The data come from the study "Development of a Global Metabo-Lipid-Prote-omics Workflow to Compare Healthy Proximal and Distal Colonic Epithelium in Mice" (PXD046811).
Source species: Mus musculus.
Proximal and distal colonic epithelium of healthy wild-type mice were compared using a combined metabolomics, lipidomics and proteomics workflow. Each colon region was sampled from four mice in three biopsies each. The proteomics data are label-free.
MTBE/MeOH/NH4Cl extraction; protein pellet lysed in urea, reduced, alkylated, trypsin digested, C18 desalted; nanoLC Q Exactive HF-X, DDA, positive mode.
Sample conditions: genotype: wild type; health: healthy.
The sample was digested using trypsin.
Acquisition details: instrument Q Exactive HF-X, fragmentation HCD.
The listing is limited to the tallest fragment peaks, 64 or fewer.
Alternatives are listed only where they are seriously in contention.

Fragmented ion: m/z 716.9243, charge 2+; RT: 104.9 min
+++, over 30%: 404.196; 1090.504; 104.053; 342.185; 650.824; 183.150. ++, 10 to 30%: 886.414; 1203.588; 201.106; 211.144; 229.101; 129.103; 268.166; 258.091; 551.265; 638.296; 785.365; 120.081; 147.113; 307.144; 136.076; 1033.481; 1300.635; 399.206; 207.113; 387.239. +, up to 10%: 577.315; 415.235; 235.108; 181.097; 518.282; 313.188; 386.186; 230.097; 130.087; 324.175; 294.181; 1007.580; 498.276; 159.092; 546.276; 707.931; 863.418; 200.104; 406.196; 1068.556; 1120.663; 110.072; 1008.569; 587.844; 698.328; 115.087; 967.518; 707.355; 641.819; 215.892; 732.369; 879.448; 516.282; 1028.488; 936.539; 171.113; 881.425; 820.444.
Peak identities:
* 129.103 = y1-H2O
* 130.087 = y1-NH3
* 136.076 = Y immonium
* 147.113 = y1
* 200.104 = b2
* 313.188 = b3
* 936.539 = y8
* 1007.580 = y9
* 1120.663 = y10
Best hit: QAILATDLALYIK
Assignment confidence: 90%
Monoisotopic mass: 1431.8337 Da; Error: +0.2 ppm; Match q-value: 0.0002; Protein: cGMP-specific 3',5'-cyclic phosphodiesterase (Pde5a, Q8CG03); Position in protein: 708-720; Species: Mus musculus; Observed mass: 1431.834 Da; Order taken from the database: Q1-A2, T6-I12
Likely interfering peptide: MPLGFTFSFPC(+57.02)K/2 at m/z 716.35, with b2 229.101, y2 307.144, b3 342.185, b4 399.206, y3 404.196, b5 546.276, y4 551.265, y5 638.296, y6 785.365, b8 881.425, y7 886.414, b9 1028.488, y8 1033.481, y9 1090.504, y10 1203.588, y11 1300.635